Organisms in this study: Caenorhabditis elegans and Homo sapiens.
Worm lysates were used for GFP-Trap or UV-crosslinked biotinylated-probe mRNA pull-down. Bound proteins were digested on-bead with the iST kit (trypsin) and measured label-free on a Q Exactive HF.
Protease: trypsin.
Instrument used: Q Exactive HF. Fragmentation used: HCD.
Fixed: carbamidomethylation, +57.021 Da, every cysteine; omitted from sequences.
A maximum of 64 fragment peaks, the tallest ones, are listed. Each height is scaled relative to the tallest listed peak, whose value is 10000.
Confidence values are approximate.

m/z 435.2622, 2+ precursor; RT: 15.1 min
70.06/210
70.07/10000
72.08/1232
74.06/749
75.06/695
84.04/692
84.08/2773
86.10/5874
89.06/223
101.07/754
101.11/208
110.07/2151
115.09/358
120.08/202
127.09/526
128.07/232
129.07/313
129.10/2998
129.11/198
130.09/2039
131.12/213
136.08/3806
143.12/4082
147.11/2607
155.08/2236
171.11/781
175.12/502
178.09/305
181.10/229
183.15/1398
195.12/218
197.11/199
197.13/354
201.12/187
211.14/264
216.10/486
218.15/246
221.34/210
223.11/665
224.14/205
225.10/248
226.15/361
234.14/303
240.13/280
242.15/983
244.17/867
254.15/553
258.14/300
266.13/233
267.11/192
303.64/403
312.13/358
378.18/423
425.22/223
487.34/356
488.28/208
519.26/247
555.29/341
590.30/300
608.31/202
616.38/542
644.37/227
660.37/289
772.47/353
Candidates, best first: {"PGVEAIRK": "95%"}
Modifications: none
Elemental formula: C38H68N12O11
Precursor error: -3.7 ppm
Intensity explained: 56%
Bond coverage: 5 of 7
Protein match: NADH-ubiquinone oxidoreductase 75 kDa subunit, mitochondrial (NDUFS1, P28331)
Location: 532-539
Species: Homo sapiens
Precursor neutral mass: 868.510 Da
Matched peaks:
imm. P	70.07
imm. L/I	86.10
y1-H2O	129.10
imm. K-NH3	84.08
y1	147.11
b2	155.08
y1-NH3	130.09
imm. V	72.08
imm. E-H2O	84.04
b3	254.15
y5	616.38
a2	127.09
a3	226.15
y4	487.34
y7	772.47
imm. K	101.11
imm. R	129.11